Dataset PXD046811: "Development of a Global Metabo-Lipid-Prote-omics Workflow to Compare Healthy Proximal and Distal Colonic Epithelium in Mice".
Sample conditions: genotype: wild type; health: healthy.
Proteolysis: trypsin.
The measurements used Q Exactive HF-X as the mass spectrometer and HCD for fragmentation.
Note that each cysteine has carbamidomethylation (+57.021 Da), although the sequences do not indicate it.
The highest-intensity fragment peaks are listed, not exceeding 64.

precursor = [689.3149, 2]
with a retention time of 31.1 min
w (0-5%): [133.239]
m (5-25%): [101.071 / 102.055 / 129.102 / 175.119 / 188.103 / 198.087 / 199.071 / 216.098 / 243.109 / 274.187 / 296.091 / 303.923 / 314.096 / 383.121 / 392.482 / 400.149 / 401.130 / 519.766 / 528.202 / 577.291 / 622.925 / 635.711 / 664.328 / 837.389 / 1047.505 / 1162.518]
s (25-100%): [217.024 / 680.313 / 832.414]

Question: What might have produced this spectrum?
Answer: QSDSQPASDSLSR
Estimated probability: 99%
Close rivals: -

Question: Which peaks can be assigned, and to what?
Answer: 175.119 (y1+); 577.291 (y5+); 664.328 (y6+); 832.414 (y8+); 1047.505 (y10+); 1162.518 (y11+); 216.098 (b2+); 198.087 (b2-H2O+); 199.071 (b2-NH3+); 314.096 (b3-NH3+); 400.149 (b4-H2O+); 401.130 (b4-NH3+); 528.202 (b5-H2O+); 101.071 (a1+); 188.103 (a2+); 680.313 (precursor-H2O++)

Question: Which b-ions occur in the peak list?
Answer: b2.

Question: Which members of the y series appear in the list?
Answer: y1, y5, y6, y8, y10 and y11.